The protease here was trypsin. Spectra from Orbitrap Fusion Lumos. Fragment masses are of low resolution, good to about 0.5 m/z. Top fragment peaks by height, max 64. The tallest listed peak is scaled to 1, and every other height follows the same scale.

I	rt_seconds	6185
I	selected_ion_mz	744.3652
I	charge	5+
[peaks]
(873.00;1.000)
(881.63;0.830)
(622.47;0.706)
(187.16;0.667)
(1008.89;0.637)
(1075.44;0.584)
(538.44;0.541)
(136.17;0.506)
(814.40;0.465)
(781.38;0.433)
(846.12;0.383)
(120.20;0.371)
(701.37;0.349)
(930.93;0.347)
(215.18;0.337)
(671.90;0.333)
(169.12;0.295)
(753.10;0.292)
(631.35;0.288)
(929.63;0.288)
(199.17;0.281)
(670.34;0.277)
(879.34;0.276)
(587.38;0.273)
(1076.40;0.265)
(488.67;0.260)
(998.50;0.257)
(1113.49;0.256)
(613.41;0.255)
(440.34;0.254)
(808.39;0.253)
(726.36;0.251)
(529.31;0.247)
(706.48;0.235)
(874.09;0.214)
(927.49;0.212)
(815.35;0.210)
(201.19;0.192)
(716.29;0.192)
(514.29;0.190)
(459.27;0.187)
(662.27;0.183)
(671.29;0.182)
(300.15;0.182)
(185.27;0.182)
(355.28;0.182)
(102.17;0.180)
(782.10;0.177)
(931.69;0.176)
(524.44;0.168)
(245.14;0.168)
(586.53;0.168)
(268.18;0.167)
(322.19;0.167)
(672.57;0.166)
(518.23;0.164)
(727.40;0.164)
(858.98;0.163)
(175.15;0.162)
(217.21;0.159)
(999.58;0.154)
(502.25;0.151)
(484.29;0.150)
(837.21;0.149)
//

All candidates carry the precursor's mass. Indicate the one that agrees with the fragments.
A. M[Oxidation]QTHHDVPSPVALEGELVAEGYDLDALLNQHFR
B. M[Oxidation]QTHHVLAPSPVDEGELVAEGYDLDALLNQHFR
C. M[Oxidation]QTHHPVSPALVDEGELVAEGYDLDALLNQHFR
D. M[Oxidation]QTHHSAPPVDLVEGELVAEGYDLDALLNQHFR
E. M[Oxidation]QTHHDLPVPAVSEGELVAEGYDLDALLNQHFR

Select E (M[Oxidation]QTHHDLPVPAVSEGELVAEGYDLDALLNQHFR). In terms of matched b and y ions, the counts are 21 for A, 21 for B, 21 for C, 21 for D and 29 for E.

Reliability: 99%
Matched peaks: 175.15: y1, 322.19: y2, 459.27: y3, 701.37: y5, 814.40: y6, 927.49: y7, 998.50: y8, 1113.49: y9, 753.10: y12++, 781.38: y13++, 846.12: y14++, 930.93: y16++, 514.29: b4, 879.34: b7, 440.34: b7++, 488.67: b8++, 1075.44: b9, 538.44: b9++, 622.47: b11++, 671.90: b12++, 808.39: b15++, 873.00: b16++, 929.63: b17++, 120.20: Imm-F, 136.17: Imm-Y, 815.35: y6 iso1, 999.58: y8 iso1, 1076.40: b9 iso1